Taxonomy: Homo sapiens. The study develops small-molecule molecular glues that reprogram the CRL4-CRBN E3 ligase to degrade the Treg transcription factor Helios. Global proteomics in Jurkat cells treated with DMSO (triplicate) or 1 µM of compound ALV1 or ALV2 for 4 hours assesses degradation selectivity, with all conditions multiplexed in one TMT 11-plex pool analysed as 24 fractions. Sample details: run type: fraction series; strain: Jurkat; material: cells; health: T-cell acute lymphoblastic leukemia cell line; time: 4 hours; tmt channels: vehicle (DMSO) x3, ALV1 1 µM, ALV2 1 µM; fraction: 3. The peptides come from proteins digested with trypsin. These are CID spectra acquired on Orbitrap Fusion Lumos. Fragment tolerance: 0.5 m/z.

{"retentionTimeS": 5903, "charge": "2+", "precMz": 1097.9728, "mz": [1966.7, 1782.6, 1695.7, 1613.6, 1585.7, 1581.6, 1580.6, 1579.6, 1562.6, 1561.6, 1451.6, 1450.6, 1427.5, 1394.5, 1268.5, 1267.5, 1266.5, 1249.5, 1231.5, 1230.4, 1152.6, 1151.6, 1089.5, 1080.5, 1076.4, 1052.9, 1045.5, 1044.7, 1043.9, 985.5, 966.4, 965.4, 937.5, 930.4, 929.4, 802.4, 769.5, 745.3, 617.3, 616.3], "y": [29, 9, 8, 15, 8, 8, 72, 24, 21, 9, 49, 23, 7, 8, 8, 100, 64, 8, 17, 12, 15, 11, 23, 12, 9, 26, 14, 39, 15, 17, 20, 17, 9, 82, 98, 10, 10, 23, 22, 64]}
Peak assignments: y6 = 769.5, y7 +C(cam) = 929.4, y9 +WD = 1230.4, y11 +GY = 1450.6, y12 +E = 1579.6, b4 = 616.3, b5 +E = 745.3, b6 +G = 802.4, b7 +Y = 965.4, b8 +W = 1151.6, b9 +D = 1266.5, y12-H2O = 1561.6, y12-NH3 = 1562.6, b9-NH3 = 1249.5, a7 = 937.5, b4 isotope = 617.3
Proposed peptide: (tmt)-PSSDEGYWDC(cam)SVC(cam)TFR
Certainty: 90%
Chemical formula: C91[13C]4H136N23[15N]O32S2
Precursor error: +0.5 ppm
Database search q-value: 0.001
Protein: YY1-associated factor 2 (YAF2, Q8IY57)
Organism: Homo sapiens
Neutral mass: 2193.931 Da